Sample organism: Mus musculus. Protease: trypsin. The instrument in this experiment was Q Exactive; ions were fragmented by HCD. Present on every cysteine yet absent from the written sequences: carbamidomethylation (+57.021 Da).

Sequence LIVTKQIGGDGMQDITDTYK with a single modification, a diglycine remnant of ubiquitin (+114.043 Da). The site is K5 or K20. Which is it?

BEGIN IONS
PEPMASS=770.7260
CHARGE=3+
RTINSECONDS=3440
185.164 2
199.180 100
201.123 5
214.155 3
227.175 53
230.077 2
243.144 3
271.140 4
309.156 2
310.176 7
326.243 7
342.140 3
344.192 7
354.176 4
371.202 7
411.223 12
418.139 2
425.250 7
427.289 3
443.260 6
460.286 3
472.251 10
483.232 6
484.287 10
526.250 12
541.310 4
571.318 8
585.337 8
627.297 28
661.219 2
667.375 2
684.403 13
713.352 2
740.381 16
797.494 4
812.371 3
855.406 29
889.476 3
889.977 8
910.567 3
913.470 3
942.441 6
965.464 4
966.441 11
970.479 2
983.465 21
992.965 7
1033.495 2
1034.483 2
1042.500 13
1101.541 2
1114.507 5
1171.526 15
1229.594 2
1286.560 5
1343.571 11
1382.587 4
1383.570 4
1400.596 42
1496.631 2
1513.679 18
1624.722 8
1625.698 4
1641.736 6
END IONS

Site assignment: K5 (LIVTK(+114.04)QIGGDGMQDITDTYK). The signal assigned to y5 at 627.297, y7 at 855.406 and y8 at 983.465 is compatible with K5 and not with K20.

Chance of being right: 0.99
Labelled peaks: a2 199.180; int VT 201.123; b2 227.175; int GGD 230.077; y2 310.176; b3 326.243; int TK(+114.04) 344.192; int K(+114.04)Q 371.202; y3 411.223; int VTK(+114.04)-H2O 425.250; b4 427.289; int VTK(+114.04) 443.260; int TK(+114.04)Q 472.251; y8-H2O++ 483.232; int K(+114.04)QI 484.287; y4 526.250; int K(+114.04)QIG 541.310; int VTK(+114.04)Q 571.318; int TK(+114.04)QI 585.337; y5 627.297; y6 740.381; y15-H2O++ 812.371; y7 855.406; b7 910.567; y16++ 942.441; y8-H2O 965.464; y8-NH3 966.441; y8 983.465; y17++ 992.965; y18-H2O++ 1033.495; y18++ 1042.500; y9 1114.507; y10 1171.526; y11 1286.560; y12 1343.571; y13-H2O 1382.587; y13-NH3 1383.570; y13 1400.596; y14 1513.679; y15-NH3 1624.722; y15 1641.736